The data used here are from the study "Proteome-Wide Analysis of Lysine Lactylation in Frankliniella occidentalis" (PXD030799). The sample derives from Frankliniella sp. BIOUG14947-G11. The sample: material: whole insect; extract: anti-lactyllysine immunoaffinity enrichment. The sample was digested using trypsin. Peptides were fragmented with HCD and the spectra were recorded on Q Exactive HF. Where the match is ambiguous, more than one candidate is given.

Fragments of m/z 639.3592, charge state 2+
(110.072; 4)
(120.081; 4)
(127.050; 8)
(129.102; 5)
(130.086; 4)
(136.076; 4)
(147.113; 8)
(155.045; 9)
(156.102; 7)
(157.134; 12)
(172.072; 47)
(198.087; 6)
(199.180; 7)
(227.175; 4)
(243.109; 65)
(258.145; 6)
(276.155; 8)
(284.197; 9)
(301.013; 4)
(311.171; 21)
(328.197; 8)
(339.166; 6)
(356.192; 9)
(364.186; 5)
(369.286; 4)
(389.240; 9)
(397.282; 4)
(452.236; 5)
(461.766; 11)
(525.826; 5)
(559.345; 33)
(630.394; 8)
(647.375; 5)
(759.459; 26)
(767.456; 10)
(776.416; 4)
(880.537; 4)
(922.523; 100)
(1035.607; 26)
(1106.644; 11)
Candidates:
  GNAIYK(+72.02)GLLEK	90%
Mods: lactylation on K6; Formula: C58H96N14O18; Theoretical neutral mass: 1276.7027 Da; Matched intensity: 78%; Bond coverage: 8 of 10; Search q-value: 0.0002; Protein: Glutathione S-transferase 1 isoform X1 (LOC113214303, A0A9C6XWQ3)
Peaks accounted for:
147.113 → y1
276.155 → y2
389.240 → y3
559.345 → y5
759.459 → y6
922.523 → y7
461.766 → y7²⁺
1035.607 → y8
1106.644 → y9
172.072 → b2
243.109 → b3
356.192 → b4
129.102 → y1-H2O
130.086 → y1-NH3
258.145 → y2-H2O
155.045 → b2-NH3
339.166 → b4-NH3
328.197 → a4
199.180 → int LL-CO
227.175 → int LL
284.197 → int GLL
364.186 → int YK(+72.02)
136.076 → Y immonium